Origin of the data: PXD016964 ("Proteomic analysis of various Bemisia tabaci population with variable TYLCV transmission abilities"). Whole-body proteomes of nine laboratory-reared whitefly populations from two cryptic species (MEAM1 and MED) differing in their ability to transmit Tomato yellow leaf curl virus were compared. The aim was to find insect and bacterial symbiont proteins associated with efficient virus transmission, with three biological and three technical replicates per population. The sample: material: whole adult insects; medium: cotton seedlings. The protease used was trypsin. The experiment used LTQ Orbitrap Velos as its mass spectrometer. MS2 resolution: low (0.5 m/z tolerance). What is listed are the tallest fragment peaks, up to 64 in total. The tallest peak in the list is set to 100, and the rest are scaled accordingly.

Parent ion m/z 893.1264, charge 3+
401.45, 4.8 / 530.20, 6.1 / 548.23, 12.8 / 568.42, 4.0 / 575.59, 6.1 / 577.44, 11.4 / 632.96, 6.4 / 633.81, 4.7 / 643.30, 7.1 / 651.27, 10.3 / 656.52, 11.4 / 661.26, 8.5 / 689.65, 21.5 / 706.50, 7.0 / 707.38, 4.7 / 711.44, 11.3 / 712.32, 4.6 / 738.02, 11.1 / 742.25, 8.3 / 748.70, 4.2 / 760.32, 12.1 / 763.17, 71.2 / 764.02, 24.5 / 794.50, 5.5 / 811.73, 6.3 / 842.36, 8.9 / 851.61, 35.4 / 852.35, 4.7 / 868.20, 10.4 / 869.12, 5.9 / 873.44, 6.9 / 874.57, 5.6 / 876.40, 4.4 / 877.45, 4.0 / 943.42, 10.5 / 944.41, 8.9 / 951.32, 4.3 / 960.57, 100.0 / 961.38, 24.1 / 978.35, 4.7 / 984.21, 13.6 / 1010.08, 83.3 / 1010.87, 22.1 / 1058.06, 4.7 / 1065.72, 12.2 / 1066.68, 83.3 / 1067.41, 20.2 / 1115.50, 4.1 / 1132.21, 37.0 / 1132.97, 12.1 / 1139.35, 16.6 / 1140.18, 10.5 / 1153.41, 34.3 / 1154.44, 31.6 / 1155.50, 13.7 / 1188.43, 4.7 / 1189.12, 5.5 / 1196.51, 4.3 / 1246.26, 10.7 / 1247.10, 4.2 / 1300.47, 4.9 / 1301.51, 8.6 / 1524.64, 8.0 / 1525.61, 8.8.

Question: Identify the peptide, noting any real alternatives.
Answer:
#1 IKGVSHADDLLDIFPLTMYFPER: 99%

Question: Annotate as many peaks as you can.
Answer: 530.20 (y4-18) | 548.23 (y4) | 575.59 (b11(2+)) | 577.44 (y9(2+)) | 632.96 (b12(2+)) | 656.52 (b18(3+)) | 689.65 (b13(2+)) | 711.44 (y5) | 712.32 (y5 M+1) | 763.17 (b14(2+)) | 811.73 (b15(2+)) | 842.36 (y6) | 868.20 (b16(2+)) | 943.42 (y7) | 984.21 (b18(2+) or y16-18(2+)) | 1065.72 (b19(2+)) | 1139.35 (b20(2+)) | 1153.41 (y9) | 1154.44 (y9 M+1) | 1300.47 (y10) | 1524.64 (b14) | 1525.61 (b14 M+1)

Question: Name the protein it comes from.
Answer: Carboxylic ester hydrolase (BEMITA_LOCUS12924, A0A9P0AJY5), residues 468 to 490.